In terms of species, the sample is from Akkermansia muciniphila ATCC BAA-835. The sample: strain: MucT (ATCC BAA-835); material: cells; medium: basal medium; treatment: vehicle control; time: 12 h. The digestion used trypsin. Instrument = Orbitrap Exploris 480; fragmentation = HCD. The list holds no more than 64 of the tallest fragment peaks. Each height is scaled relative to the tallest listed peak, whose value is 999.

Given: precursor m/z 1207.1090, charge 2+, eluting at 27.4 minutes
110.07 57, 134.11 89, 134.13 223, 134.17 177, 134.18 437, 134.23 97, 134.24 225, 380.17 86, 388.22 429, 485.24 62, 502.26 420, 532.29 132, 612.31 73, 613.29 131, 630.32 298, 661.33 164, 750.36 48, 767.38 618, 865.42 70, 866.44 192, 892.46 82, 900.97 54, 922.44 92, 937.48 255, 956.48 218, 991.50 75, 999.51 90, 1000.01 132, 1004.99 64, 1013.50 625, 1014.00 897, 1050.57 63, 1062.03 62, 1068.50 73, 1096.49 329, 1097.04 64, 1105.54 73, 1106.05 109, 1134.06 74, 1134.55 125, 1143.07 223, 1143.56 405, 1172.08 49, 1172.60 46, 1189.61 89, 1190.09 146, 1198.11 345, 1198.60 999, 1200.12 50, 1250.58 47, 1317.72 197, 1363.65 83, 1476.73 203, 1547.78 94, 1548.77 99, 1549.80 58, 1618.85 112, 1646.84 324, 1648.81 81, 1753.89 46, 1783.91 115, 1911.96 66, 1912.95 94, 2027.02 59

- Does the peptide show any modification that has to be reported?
  Yes, modified as follows: propionamide on C9.

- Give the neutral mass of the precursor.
  The calculation (m/z − 1.00728) × 2 returns 2412.203 Da.

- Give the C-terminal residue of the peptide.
  Lysine, symbol K.

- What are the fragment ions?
  110.07 = immonium H, 380.17 = int HQN, 388.22 = y4, 485.24 = y5-NH3, 502.26 = y5, 532.29 = b4, 612.31 = y6-H2O, 613.29 = y6-NH3, 630.32 = y6, 661.33 = b5, 750.36 = y7-NH3, 767.38 = y7, 865.42 = b7, 866.44 = y8, 892.46 = b16²⁺, 922.44 = b8, 937.48 = y9, 956.48 = b17²⁺, 1004.99 = b18-NH3²⁺, 1013.50 = b18²⁺, 1014.00 = b18²⁺ isotope, 1050.57 = y10, 1062.03 = b19²⁺, 1068.50 = a9, 1096.49 = b9, 1097.04 = b20-NH3²⁺, 1105.54 = b20²⁺, 1106.05 = b20²⁺ isotope, 1134.06 = b21²⁺, 1198.11 = precursor-H2O²⁺, 1198.60 = precursor-NH3²⁺, 1250.58 = b11, 1317.72 = y13, 1363.65 = b12, 1476.73 = b13, 1547.78 = b14, 1646.84 = b15, 1783.91 = b16, 1911.96 = b17, 1912.95 = b17 isotope

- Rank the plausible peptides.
  RVFEEGFGC(+71.04)PGLIAVHQNPSGK
Reliability: 0.90
Other candidates: nothing close